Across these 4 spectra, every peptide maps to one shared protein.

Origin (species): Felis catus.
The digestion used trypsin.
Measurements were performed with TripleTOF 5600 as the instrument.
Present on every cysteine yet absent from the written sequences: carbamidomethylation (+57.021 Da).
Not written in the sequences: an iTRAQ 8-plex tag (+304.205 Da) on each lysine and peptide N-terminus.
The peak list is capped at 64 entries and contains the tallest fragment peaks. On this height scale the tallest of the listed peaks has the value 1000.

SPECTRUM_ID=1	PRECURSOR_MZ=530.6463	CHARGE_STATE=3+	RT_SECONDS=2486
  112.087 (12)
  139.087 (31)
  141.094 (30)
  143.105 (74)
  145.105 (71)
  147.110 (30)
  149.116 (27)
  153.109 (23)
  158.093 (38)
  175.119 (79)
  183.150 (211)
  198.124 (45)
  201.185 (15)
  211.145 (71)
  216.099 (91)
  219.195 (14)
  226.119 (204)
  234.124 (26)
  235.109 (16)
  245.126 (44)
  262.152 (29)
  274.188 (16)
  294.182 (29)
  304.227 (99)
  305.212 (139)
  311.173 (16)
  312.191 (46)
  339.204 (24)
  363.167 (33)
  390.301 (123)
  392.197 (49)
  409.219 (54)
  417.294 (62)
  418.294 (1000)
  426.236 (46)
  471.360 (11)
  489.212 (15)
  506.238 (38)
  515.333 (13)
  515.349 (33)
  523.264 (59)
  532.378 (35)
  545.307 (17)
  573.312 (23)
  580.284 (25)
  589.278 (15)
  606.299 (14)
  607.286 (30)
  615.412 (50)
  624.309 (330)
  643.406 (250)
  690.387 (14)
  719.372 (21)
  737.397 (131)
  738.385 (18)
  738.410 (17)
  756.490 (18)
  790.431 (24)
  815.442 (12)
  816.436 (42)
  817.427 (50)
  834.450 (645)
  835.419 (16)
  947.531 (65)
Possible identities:
1. LPQLPITNFSR	0.99
What each peak is: imm R-NH3 = 112.09, y1-NH3 = 158.09, y1 = 175.12, int. LP-CO = 183.15, int. PQ-CO = 198.12, int. LP = 211.15, int. TN = 216.10, int. PQ = 226.12, int. FS = 235.11, y2-NH3 = 245.13, y2 = 262.15, int. PIT-H2O = 294.18, tag ion = 305.21, int. PIT = 312.19, int. PQL = 339.20, int. TNF = 363.17, a1 = 390.30, y3-NH3 = 392.20, y3 = 409.22, b1 = 418.29, int. PITN = 426.24, y4-NH3 = 506.24, b2 = 515.35, y4 = 523.26, y5-H2O = 606.30, y5-NH3 = 607.29, a3 = 615.41, y5 = 624.31, b3 = 643.41, y6-H2O = 719.37, y6 = 737.40, b4 = 756.49, y7-H2O = 816.44, y7-NH3 = 817.43, y7 = 834.45, y8 = 947.53

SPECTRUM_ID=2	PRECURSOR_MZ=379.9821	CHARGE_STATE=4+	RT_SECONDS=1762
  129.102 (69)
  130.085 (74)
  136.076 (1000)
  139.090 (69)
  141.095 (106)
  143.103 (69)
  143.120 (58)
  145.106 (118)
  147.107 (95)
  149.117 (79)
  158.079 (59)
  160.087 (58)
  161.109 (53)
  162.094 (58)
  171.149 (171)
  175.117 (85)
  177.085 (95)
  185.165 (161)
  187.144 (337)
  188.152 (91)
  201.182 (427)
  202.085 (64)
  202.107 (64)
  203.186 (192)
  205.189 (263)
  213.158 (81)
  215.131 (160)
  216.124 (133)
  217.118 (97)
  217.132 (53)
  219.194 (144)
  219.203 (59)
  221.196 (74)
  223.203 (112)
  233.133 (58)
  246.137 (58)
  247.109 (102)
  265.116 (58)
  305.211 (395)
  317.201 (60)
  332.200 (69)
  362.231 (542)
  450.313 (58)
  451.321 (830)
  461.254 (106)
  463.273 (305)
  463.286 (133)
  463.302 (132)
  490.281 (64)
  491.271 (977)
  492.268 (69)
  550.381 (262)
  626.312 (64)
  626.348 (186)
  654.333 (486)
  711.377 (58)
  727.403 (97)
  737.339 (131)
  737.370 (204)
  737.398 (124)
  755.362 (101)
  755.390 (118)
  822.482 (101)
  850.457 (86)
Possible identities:
1. GEYTLVVK	0.99
What each peak is: imm Y = 136.08, int. LV-CO = 185.17, int. LV = 213.16, int. YT = 265.12, tag ion = 305.21, b1 = 362.23, a2 = 463.27, b2 = 491.27, y2 = 550.38, a3 = 626.35, b3 = 654.33, b4-H2O = 737.37, b4 = 755.39, b5-H2O = 850.46

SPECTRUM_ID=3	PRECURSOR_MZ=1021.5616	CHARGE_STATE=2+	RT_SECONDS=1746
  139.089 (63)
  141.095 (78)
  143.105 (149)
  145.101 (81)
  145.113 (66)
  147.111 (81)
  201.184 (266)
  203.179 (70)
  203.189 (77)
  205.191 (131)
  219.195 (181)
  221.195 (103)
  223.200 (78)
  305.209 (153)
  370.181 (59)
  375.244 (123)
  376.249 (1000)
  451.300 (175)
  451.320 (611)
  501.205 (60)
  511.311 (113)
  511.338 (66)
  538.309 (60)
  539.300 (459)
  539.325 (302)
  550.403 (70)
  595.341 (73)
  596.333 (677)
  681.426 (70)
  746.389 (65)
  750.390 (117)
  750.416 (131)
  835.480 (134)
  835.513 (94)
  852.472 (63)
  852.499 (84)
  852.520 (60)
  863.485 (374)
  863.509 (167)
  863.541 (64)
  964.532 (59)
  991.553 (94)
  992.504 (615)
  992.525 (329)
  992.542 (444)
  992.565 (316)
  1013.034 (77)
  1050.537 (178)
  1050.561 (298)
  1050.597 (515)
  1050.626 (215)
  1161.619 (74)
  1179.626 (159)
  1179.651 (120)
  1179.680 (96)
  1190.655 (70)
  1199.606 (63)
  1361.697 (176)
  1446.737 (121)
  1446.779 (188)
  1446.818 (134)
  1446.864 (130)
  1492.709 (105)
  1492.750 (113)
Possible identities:
1. AYGPGIEPTGNMVK	0.99
What each peak is: b1 = 376.25, y1 = 451.32, a2 = 511.31, b3 = 596.33, y3 = 681.43, b5 = 750.42, y5-NH3 = 835.48, y5 = 852.50, b6 = 863.49, b7 = 992.54, p-NH3²⁺ = 1013.03, y7 = 1050.60, y8-H2O = 1161.62, y8 = 1179.63, b9 = 1190.66, b11 = 1361.70, y11 = 1446.78, b12 = 1492.75

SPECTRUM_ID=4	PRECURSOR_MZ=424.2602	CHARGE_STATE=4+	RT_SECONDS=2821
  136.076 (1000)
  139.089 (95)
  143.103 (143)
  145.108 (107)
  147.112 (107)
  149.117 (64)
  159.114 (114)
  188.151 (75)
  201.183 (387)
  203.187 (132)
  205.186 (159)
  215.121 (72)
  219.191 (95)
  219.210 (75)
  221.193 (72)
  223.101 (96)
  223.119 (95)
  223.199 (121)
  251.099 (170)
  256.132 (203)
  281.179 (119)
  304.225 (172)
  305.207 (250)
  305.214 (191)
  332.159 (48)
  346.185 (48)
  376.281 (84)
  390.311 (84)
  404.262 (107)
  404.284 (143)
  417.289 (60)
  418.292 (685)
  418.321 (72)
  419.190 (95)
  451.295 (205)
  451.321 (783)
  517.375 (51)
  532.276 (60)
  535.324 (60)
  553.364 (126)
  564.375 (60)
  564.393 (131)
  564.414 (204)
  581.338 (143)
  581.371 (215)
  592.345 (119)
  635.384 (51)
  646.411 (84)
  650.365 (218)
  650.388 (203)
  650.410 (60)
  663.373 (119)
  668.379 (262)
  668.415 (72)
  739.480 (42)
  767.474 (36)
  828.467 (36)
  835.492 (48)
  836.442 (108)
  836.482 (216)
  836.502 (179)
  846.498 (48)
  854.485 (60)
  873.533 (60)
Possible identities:
1. LYSVSYLLK	0.99
What each peak is: imm Y = 136.08, b1 = 418.29, y1 = 451.32, a2 = 553.36, y2 = 564.39, b2 = 581.37, b3-H2O = 650.39, b3 = 668.38, b4 = 767.47, b5-H2O = 836.48, b5 = 854.49

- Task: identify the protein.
  Calponin-homology (CH) domain-containing protein (FLNA, A0ABI7VSR4).